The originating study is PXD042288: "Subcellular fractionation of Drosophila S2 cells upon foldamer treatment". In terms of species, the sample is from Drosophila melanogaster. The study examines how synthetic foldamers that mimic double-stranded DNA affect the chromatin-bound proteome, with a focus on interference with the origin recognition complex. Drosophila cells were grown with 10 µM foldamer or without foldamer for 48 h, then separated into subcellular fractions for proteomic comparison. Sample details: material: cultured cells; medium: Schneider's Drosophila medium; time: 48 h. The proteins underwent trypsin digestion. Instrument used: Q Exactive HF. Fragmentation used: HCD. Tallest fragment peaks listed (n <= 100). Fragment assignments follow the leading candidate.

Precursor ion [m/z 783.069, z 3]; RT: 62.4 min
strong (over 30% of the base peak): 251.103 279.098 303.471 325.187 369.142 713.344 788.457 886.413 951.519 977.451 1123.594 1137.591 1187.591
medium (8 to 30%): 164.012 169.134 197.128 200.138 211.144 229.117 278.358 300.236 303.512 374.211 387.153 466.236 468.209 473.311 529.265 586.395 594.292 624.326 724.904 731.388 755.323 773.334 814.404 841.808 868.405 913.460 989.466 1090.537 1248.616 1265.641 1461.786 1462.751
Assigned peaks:
y4: 473.311
y5 +I: 586.395
y7 +SD: 788.457
y8 +Y: 951.519
y9 +W: 1137.591
y12 +PVQ: 1461.786
y12^2: 731.388
b3 +EEQ: 387.153
b7: 773.334
b8 +L: 886.413
y10-H2O^2: 624.326
b3-H2O: 369.142
b4-H2O: 468.209
b7-H2O: 755.323
b8-H2O: 868.405
internal-PV-CO: 169.134
internal-PV: 197.128
internal-LP: 211.144
internal-VE: 229.117
internal-YS: 251.103
internal-PVQ: 325.187
Best hit: EEQVETGLPVQWYSDINVIK - 0.90
Mods: none; Elemental formula: C106H163N25O35; Matched intensity: 53%; Cleavages seen: 8 of 19; Measured neutral mass: 2346.185 Da; Order taken from the database: E1-Q3, V4-G7, P9-Q11, S14-D15, N17-K20